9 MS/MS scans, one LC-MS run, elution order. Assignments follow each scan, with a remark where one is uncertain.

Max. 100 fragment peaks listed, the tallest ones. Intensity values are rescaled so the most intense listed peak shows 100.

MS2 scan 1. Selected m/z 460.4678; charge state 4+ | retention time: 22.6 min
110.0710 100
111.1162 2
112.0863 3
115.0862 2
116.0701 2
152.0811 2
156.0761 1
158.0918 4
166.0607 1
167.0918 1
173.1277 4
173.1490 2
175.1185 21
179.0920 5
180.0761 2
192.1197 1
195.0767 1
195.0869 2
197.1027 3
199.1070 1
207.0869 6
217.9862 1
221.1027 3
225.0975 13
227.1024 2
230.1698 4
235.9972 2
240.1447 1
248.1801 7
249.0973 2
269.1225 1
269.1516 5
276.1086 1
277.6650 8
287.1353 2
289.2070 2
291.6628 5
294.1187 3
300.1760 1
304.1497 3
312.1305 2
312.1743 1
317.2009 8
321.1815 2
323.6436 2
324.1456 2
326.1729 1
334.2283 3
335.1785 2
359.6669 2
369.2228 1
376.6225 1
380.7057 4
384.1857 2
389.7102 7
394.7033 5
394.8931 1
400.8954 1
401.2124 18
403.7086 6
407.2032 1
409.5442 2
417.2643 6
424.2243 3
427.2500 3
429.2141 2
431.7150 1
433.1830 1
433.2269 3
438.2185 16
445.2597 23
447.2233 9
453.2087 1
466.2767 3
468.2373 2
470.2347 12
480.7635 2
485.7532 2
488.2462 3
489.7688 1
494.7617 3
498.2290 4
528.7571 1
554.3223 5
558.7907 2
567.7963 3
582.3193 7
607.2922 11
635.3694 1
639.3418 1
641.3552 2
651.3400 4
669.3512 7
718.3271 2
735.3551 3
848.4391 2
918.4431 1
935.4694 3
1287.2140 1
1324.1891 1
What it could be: {"(tmt)-SQHSHSIQHS(ph)PER": "98%"}
Modifications: a TMT 6/10/11-plex tag on the N-terminus and phosphorylation on S10; Mass error: -0.1 ppm; From protein: Bcl-2-associated transcription factor 1 (BCLAF1, Q9NYF8)
Matched peaks:
m/z 110.0710: immonium H
m/z 112.0863: immonium R-NH3
m/z 158.0918: y1-NH3
m/z 175.1185: y1
m/z 197.1027: int(HS-CO)
m/z 199.1070: int(PE-CO)
m/z 207.0869: int(HS-H2O)
m/z 225.0975: int(HS)
m/z 227.1024: int(PE)
m/z 230.1698: whole tag
m/z 287.1353: y2-NH3
m/z 289.2070: a1
m/z 291.6628: b3(2+)
m/z 294.1187: int(SHS-H2O)
m/z 304.1497: y5-H3PO4(2+)
m/z 312.1305: int(SHS)
m/z 317.2009: b1
m/z 326.1729: b4-H2O(2+)
m/z 335.1785: b4(2+)
m/z 384.1857: y3-NH3
m/z 394.7033: b5-H2O(2+)
m/z 401.2124: y3
m/z 403.7086: b5(2+)
m/z 417.2643: a2
m/z 427.2500: b2-H2O
m/z 438.2185: b6-H2O(2+)
m/z 445.2597: b2
m/z 447.2233: b6(2+)
m/z 468.2373: y8-H3PO4(2+)
m/z 470.2347: y4-H3PO4
m/z 494.7617: b7-H2O(2+)
m/z 554.3223: a3
m/z 558.7907: b8-H2O(2+)
m/z 567.7963: b8(2+)
m/z 582.3193: b3
m/z 607.2922: y5-H3PO4
m/z 641.3552: a4
m/z 651.3400: b4-H2O
m/z 669.3512: b4
m/z 735.3551: y6-H3PO4
m/z 848.4391: y7-H3PO4
m/z 935.4694: y8-H3PO4

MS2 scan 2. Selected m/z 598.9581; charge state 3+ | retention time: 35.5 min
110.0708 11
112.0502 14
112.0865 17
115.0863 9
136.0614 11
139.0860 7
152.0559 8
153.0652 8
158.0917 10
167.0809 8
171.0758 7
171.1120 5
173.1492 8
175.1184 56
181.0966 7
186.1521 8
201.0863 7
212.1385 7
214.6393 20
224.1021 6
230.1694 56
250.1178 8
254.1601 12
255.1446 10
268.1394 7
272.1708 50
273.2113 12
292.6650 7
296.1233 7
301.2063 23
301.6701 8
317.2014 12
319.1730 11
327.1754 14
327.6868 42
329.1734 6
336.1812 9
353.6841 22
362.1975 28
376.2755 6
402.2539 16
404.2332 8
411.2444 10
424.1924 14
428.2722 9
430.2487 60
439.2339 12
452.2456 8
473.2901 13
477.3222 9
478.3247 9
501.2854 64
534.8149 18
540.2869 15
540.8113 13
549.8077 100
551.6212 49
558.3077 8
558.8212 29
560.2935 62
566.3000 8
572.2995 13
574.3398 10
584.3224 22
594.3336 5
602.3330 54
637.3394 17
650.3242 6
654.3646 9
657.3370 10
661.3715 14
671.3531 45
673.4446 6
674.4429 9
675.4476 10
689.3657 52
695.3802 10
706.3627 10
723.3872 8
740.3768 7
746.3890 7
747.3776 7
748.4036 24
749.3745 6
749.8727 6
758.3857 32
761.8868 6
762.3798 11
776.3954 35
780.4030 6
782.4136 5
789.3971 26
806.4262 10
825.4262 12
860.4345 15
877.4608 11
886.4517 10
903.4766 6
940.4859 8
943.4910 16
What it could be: {"(tmt)-AEATSSPTS(ph)PERPR": "98%"}
Modifications: a TMT 6/10/11-plex tag on the N-terminus and phosphorylation on S9; Mass error: +0.7 ppm; From protein: Multiple myeloma tumor-associated protein 2 (MMTAG2, Q9BU76)
Matched peaks:
m/z 112.0865: immonium R-NH3
m/z 158.0917: y1-NH3
m/z 175.1184: y1
m/z 201.0863: int(EA)
m/z 214.6393: y3(2+)
m/z 230.1694: whole tag
m/z 254.1601: y2-H2O
m/z 255.1446: y2-NH3
m/z 272.1708: y2
m/z 273.2113: a1
m/z 301.2063: b1
m/z 319.1730: y5-NH3(2+)
m/z 327.6868: y5(2+)
m/z 362.1975: y6-H3PO4(2+)
m/z 402.2539: a2
m/z 411.2444: y3-NH3
m/z 428.2722: y3
m/z 430.2487: b2
m/z 473.2901: a3
m/z 501.2854: b3
m/z 540.2869: y4-NH3
m/z 566.3000: p-H3PO4(3+)
m/z 574.3398: a4
m/z 584.3224: b4-H2O
m/z 602.3330: b4
m/z 637.3394: y5-NH3
m/z 654.3646: y5
m/z 661.3715: a5
m/z 671.3531: b5-H2O
m/z 689.3657: b5
m/z 723.3872: y6-H3PO4
m/z 748.4036: a6
m/z 758.3857: b6-H2O
m/z 761.8868: b13-H3PO4(2+)
m/z 776.3954: b6

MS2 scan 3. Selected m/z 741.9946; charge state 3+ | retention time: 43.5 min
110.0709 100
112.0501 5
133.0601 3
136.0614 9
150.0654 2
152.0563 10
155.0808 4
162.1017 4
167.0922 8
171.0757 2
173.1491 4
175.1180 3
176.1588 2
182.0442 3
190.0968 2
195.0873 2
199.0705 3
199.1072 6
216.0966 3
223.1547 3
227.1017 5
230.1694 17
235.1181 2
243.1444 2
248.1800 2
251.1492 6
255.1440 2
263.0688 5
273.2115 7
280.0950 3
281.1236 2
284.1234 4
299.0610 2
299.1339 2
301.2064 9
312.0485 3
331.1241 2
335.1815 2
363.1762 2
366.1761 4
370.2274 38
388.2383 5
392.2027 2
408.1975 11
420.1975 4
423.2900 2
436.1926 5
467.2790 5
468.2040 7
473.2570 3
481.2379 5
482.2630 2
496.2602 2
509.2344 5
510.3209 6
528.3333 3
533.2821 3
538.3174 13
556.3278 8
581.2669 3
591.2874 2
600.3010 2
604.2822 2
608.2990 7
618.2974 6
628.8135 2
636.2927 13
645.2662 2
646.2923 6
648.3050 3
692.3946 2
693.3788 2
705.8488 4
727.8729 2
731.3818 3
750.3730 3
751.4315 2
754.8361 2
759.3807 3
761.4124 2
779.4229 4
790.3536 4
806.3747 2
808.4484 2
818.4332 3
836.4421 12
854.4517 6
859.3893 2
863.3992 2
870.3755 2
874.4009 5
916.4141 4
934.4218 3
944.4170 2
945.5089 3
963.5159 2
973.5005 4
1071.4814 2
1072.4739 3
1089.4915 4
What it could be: {"(tmt)-AS(ph)PAPGSGHPEGPGAHLDM(ox)N": "99%"}
Modifications: a TMT 6/10/11-plex tag on the N-terminus, phosphorylation on S2 and oxidation on M19; Mass error: +0.0 ppm; From protein: Mitochondrial import receptor subunit TOM70 (TOMM70, O94826)
Matched peaks:
m/z 110.0709: immonium H
m/z 133.0601: y1
m/z 155.0808: int(PG)
m/z 167.0922: int(GH-CO)
m/z 195.0873: int(GH)
m/z 199.1072: int(PE-CO)
m/z 216.0966: y2-CH4SO
m/z 223.1547: int(HL-CO)
m/z 227.1017: int(PE)
m/z 230.1694: whole tag
m/z 235.1181: int(HP)
m/z 251.1492: int(HL)
m/z 263.0688: y2-NH3
m/z 273.2115: a1
m/z 280.0950: y2
m/z 284.1234: int(PEG)
m/z 299.1339: int(PGSG)
m/z 301.2064: b1
m/z 331.1241: y3-CH4SO
m/z 363.1762: int(PGAH)
m/z 366.1761: int(HLD)
m/z 370.2274: b2-H3PO4
m/z 436.1926: int(PGSGH)
m/z 467.2790: b3-H3PO4
m/z 468.2040: b2
m/z 509.2344: int(PEGPGA)
m/z 538.3174: b4-H3PO4
m/z 581.2669: y5-CH4SO
m/z 591.2874: int(PGAHLD)
m/z 600.3010: b11-H3PO4(2+)
m/z 608.2990: a4
m/z 628.8135: b12-H3PO4(2+)
m/z 636.2927: b4
m/z 645.2662: y5
m/z 692.3946: b6-H3PO4
m/z 705.8488: b14-H3PO4(2+)
m/z 754.8361: b14(2+)
m/z 779.4229: b7-H3PO4
m/z 790.3536: b15(2+)
m/z 806.3747: y8-CH4SO
m/z 836.4421: b8-H3PO4
m/z 859.3893: b7-H2O
m/z 863.3992: y9-CH4SO
m/z 870.3755: y8
m/z 916.4141: b8-H2O
m/z 934.4218: b8
m/z 973.5005: b9-H3PO4
m/z 1071.4814: b9
m/z 1089.4915: y11-CH4SO

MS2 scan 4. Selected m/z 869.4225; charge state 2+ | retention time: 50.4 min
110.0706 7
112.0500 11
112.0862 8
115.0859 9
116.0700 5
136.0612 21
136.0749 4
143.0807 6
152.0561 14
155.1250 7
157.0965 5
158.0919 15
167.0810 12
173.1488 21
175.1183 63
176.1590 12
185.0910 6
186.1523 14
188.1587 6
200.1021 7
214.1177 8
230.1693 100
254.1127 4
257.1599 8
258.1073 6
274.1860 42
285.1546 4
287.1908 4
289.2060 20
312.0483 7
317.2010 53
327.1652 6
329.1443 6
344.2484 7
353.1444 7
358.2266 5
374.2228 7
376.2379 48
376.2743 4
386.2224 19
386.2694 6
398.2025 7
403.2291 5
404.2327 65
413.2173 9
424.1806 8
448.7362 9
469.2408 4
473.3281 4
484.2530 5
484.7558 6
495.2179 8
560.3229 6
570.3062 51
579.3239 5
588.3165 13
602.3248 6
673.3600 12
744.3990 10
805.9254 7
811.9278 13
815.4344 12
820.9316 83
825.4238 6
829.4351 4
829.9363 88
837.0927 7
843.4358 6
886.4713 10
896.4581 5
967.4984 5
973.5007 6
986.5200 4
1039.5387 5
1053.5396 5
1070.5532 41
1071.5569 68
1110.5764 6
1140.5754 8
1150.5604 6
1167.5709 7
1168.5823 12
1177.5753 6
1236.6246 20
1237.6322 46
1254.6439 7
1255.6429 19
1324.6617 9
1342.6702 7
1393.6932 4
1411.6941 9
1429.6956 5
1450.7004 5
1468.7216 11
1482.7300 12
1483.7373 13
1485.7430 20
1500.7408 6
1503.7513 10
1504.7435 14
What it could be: {"(tmt)-SSPS(ph)PSAAAAAQEVR": "95%"}
Modifications: a TMT 6/10/11-plex tag on the N-terminus and phosphorylation on S4; Mass error: +0.4 ppm; From protein: Cullin-4B (CUL4B, Q13620)
Matched peaks:
m/z 112.0862: immonium R-NH3
m/z 158.0919: y1-NH3
m/z 175.1183: y1
m/z 214.1177: int(AAA)
m/z 230.1693: whole tag
m/z 257.1599: y2-NH3
m/z 274.1860: y2
m/z 285.1546: int(AAAA)
m/z 289.2060: a1
m/z 317.2010: b1
m/z 327.1652: int(PSAA)
m/z 329.1443: int(AQE)
m/z 376.2379: a2
m/z 386.2224: b2-H2O
m/z 398.2025: int(PSAAA)
m/z 403.2291: y3
m/z 404.2327: b2
m/z 469.2408: int(PSAAAA)
m/z 570.3062: b4-H3PO4
m/z 602.3248: y5
m/z 673.3600: y6
m/z 744.3990: y7
m/z 815.4344: y8
m/z 825.4238: b7-H3PO4
m/z 886.4713: y9
m/z 896.4581: b8-H3PO4
m/z 967.4984: b9-H3PO4
m/z 973.5007: y10
m/z 1070.5532: y11
m/z 1236.6246: y13-H3PO4
m/z 1237.6322: b12-H3PO4

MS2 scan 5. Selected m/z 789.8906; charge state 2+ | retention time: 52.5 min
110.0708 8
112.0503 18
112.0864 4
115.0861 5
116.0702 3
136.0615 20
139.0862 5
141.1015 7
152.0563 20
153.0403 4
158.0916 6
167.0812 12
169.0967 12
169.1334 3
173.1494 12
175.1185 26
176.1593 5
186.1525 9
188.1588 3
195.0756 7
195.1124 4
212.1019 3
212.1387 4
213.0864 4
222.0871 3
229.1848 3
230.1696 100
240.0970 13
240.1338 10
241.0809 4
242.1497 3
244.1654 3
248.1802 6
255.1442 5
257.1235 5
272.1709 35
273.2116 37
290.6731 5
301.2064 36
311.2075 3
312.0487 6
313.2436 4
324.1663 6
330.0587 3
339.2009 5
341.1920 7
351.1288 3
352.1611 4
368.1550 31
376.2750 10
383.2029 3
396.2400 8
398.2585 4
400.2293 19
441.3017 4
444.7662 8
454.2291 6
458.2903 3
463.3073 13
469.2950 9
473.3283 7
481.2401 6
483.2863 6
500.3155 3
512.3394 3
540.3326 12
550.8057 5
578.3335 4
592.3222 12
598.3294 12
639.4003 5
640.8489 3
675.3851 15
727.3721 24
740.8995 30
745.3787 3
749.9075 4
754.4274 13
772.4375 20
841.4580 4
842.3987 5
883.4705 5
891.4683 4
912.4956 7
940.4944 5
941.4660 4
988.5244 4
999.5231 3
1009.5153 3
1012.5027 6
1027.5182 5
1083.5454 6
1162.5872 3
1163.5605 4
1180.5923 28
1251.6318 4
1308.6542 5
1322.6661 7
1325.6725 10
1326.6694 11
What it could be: {"(tmt)-APAAVDEGSIS(ph)PR": "99%"}
Modifications: a TMT 6/10/11-plex tag on the N-terminus and phosphorylation on S11; Mass error: +0.8 ppm; From protein: DNA excision repair protein ERCC-5 (ERCC5, P28715)
Matched peaks:
m/z 112.0864: immonium R-NH3
m/z 158.0916: y1-NH3
m/z 175.1185: y1
m/z 230.1696: whole tag
m/z 240.1338: int(PAA)
m/z 242.1497: int(AAV)
m/z 255.1442: y2-NH3
m/z 272.1709: y2
m/z 273.2116: a1
m/z 301.2064: b1
m/z 339.2009: int(PAAV)
m/z 341.1920: y3-H3PO4
m/z 398.2585: b2
m/z 441.3017: a3
m/z 454.2291: int(PAAVD)
m/z 469.2950: b3
m/z 512.3394: a4
m/z 540.3326: b4
m/z 598.3294: y6-H3PO4
m/z 639.4003: b5
m/z 727.3721: y7-H3PO4
m/z 740.8995: p-H3PO4(2+)
m/z 754.4274: b6
m/z 842.3987: y8-H3PO4
m/z 883.4705: b7
m/z 912.4956: a8
m/z 940.4944: b8
m/z 941.4660: y9-H3PO4
m/z 999.5231: a9
m/z 1009.5153: b9-H2O
m/z 1012.5027: y10-H3PO4
m/z 1027.5182: b9
m/z 1083.5454: y11-H3PO4
m/z 1180.5923: y12-H3PO4

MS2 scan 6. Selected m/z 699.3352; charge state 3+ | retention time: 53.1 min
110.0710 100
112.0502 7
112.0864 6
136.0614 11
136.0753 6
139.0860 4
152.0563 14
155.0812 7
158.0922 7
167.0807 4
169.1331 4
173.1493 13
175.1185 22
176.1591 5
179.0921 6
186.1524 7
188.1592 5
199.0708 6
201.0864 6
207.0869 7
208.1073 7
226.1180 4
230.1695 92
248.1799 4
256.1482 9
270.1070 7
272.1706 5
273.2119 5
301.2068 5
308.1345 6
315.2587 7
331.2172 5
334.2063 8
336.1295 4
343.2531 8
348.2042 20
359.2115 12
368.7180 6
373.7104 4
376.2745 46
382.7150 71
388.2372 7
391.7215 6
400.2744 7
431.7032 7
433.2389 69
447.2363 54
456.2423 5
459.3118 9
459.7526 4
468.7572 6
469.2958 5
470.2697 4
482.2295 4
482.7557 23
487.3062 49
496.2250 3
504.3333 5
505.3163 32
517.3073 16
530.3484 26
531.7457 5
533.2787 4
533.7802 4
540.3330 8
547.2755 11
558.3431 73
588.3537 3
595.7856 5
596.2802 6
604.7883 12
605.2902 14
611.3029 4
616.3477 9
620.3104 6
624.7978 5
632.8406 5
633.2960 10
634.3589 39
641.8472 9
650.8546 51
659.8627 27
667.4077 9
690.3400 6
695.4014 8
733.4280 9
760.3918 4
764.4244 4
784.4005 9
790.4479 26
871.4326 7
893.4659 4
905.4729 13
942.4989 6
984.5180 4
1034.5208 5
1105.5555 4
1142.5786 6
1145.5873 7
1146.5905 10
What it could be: {"(tmt)-LGSAHS(ph)EAEN(deam)GVEEK(tmt)": "90%"}
Modifications: a TMT 6/10/11-plex tag on the N-terminus, phosphorylation on S6, deamidation on N10 and a TMT 6/10/11-plex tag on K15; Mass error: -1.8 ppm; From protein: GRAM domain-containing protein 2B (GRAMD2B, Q96HH9)
Matched peaks:
m/z 110.0710: immonium H
m/z 201.0864: int(EA)
m/z 230.1695: whole tag
m/z 315.2587: a1
m/z 343.2531: b1
m/z 348.2042: b5(2+)
m/z 376.2745: y1
m/z 382.7150: b6-H3PO4(2+)
m/z 400.2744: b2
m/z 431.7032: b6(2+)
m/z 447.2363: b7-H3PO4(2+)
m/z 459.3118: a3
m/z 469.2958: b3-H2O
m/z 482.7557: b8-H3PO4(2+)
m/z 487.3062: b3
m/z 496.2250: b7(2+)
m/z 505.3163: y2
m/z 530.3484: a4
m/z 531.7457: b8(2+)
m/z 540.3330: b4-H2O
m/z 547.2755: b9-H3PO4(2+)
m/z 558.3431: b4
m/z 604.7883: b10-H3PO4(2+)
m/z 605.2902: b10-H3PO4(2+) M+1
m/z 616.3477: y3-H2O
m/z 633.2960: b11-H3PO4(2+)
m/z 634.3589: y3
m/z 667.4077: a5
m/z 695.4014: b5
m/z 733.4280: y4
m/z 764.4244: b6-H3PO4
m/z 790.4479: y5
m/z 893.4659: b7-H3PO4
m/z 905.4729: y6
m/z 1034.5208: y7
m/z 1105.5555: y8

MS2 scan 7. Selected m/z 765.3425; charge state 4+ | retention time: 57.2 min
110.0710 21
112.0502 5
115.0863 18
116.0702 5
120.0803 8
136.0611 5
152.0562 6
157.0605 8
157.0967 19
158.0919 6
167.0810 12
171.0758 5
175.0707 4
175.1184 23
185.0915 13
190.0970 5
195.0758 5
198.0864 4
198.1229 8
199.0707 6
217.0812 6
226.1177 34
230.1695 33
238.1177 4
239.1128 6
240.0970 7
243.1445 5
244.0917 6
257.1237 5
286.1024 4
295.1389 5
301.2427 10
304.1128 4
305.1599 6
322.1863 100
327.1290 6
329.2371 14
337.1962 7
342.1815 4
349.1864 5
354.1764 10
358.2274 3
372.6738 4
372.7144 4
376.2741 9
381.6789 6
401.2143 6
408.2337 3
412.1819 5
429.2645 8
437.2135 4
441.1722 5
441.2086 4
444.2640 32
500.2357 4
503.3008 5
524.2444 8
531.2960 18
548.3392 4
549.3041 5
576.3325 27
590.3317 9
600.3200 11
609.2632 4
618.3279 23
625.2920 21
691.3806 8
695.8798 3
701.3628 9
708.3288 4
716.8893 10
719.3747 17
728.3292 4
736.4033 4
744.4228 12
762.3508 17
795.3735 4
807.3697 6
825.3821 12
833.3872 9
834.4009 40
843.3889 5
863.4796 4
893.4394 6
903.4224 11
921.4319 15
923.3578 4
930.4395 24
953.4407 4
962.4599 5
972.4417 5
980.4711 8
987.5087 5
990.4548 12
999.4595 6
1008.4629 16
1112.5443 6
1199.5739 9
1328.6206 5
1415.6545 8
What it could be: {"(tmt)-VDSSTN(deam)SSPSPQQSES(ph)LSPAHTSDFR": "85%"}
Modifications: a TMT 6/10/11-plex tag on the N-terminus, deamidation on N6 and phosphorylation on S16; Mass error: +0.2 ppm; From protein: B-cell CLL/lymphoma 7 protein family member B (BCL7B, Q9BQE9)
Matched peaks:
m/z 110.0710: immonium H
m/z 120.0803: immonium F
m/z 157.0605: int(SS-H2O)
m/z 157.0967: int(SP-CO)
m/z 158.0919: y1-NH3
m/z 167.0810: int(SP-H2O)
m/z 175.0707: int(SS)
m/z 175.1184: y1
m/z 185.0915: int(SP)
m/z 198.1229: int(PQ-CO)
m/z 199.0707: int(TN(deam)-H2O)
m/z 217.0812: int(TN(deam))
m/z 226.1177: int(PQ)
m/z 230.1695: whole tag
m/z 239.1128: int(HT)
m/z 257.1237: int(QQ)
m/z 286.1024: int(STN(deam)-H2O)
m/z 301.2427: a1
m/z 304.1128: int(STN(deam))
m/z 305.1599: y2-NH3
m/z 322.1863: y2
m/z 329.2371: b1
m/z 354.1764: int(PQQ)
m/z 372.6738: y6-H2O(2+)
m/z 381.6789: y6(2+)
m/z 437.2135: y3
m/z 441.1722: int(HTSD)
m/z 441.2086: int(SPQQ)
m/z 444.2640: b2
m/z 500.2357: y9-H2O(2+)
m/z 503.3008: a3
m/z 524.2444: y4
m/z 531.2960: b3
m/z 590.3317: a4
m/z 600.3200: b4-H2O
m/z 609.2632: int(PAHTSD)
m/z 618.3279: b4
m/z 625.2920: y5
m/z 691.3806: a5
m/z 701.3628: b5-H2O
m/z 708.3288: y13-H3PO4(2+)
m/z 719.3747: b5
m/z 762.3508: y6
m/z 833.3872: y7
m/z 834.4009: b6
m/z 893.4394: a7
m/z 903.4224: b7-H2O
m/z 921.4319: b7
m/z 930.4395: y8
m/z 980.4711: a8
m/z 990.4548: b8-H2O
m/z 999.4595: y9-H2O
m/z 1008.4629: b8
m/z 1112.5443: y10-H2O
m/z 1199.5739: y11-H3PO4
m/z 1328.6206: y12-H3PO4
m/z 1415.6545: y13-H3PO4

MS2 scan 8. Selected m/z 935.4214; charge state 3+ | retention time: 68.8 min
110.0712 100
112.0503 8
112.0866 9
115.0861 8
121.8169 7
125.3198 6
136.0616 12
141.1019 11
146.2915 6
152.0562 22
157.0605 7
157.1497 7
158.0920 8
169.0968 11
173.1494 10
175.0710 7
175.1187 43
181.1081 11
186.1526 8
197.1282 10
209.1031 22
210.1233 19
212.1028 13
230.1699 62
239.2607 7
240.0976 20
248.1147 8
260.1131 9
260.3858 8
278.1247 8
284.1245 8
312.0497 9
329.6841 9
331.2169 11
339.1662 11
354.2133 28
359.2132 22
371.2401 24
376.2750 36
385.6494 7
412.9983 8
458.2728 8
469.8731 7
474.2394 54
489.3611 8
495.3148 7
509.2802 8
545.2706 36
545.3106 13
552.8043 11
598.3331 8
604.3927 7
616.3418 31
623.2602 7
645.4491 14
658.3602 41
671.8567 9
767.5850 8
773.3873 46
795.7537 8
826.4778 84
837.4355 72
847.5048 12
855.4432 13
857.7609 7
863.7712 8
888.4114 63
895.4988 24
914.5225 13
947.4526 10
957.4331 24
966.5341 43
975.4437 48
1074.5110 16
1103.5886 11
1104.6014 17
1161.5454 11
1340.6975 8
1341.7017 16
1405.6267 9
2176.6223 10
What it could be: {"(tmt)-EDALDDSVSSSS(ph)VHAS(ph)PLASSPVR at M+2": "45%", "(tmt)-EDALDDSVSSS(ph)SVHAS(ph)PLASSPVR at M+2": "30%", "(tmt)-EDALDDSVSS(ph)SSVHAS(ph)PLASSPVR at M+2": "20%"}
Matched peaks, assuming the first:
m/z 110.0712: immonium H
m/z 112.0866: immonium R-NH3
m/z 157.0605: int(SS-H2O)
m/z 158.0920: y1-NH3
m/z 175.0710: int(SS)
m/z 175.1187: y1
m/z 181.1081: int(HA-CO)
m/z 197.1282: int(PV)
m/z 209.1031: int(HA)
m/z 230.1699: whole tag
m/z 331.2169: a1
m/z 354.2133: y3-NH3
m/z 359.2132: b1
m/z 371.2401: y3
m/z 458.2728: y4
m/z 474.2394: b2
m/z 545.2706: b3
m/z 598.3331: y6-H2O
m/z 616.3418: y6
m/z 658.3602: b4
m/z 773.3873: b5
m/z 826.4778: y8
m/z 888.4114: b6
m/z 895.4988: y9-H3PO4
m/z 947.4526: a7
m/z 957.4331: b7-H2O
m/z 966.5341: y10-H3PO4
m/z 975.4437: b7
m/z 1074.5110: b8
m/z 1103.5886: y11-H3PO4
m/z 1104.6014: y11-H3PO4 M+1
m/z 1161.5454: b9

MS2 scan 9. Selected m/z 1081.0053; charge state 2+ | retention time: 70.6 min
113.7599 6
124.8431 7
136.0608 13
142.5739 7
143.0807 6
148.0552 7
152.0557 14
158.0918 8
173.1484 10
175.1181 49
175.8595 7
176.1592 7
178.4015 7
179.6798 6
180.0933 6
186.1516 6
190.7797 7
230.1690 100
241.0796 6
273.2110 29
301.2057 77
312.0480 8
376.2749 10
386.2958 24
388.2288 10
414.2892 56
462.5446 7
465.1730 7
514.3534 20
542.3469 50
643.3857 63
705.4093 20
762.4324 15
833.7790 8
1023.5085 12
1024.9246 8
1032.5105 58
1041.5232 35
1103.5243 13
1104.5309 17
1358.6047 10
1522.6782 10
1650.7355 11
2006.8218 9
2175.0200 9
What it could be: {"(tmt)-ALQYGS(ph)ESEEDAALAAAR": "98%"}
Modifications: a TMT 6/10/11-plex tag on the N-terminus and phosphorylation on S6; Mass error: +1.0 ppm; From protein: Protein polybromo-1 (PBRM1, Q86U86)
Matched peaks:
m/z 143.0807: int(AA)
m/z 158.0918: y1-NH3
m/z 175.1181: y1
m/z 230.1690: whole tag
m/z 273.2110: a1
m/z 301.2057: b1
m/z 386.2958: a2
m/z 388.2288: y4
m/z 414.2892: b2
m/z 514.3534: a3
m/z 542.3469: b3
m/z 643.3857: y7
m/z 705.4093: b4
m/z 762.4324: b5
m/z 1103.5243: y11
m/z 1104.5309: y11 M+1
m/z 1358.6047: y14-H3PO4

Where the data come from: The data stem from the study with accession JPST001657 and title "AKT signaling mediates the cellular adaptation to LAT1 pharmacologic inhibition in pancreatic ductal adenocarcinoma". The sample was taken from Homo sapiens. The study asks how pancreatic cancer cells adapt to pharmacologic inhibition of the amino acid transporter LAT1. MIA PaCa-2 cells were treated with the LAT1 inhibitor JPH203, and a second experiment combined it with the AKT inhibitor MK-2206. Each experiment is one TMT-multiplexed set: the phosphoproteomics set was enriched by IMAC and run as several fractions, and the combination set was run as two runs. Enzymatic digestion was performed using trypsin. Note that the instrument was Q Exactive.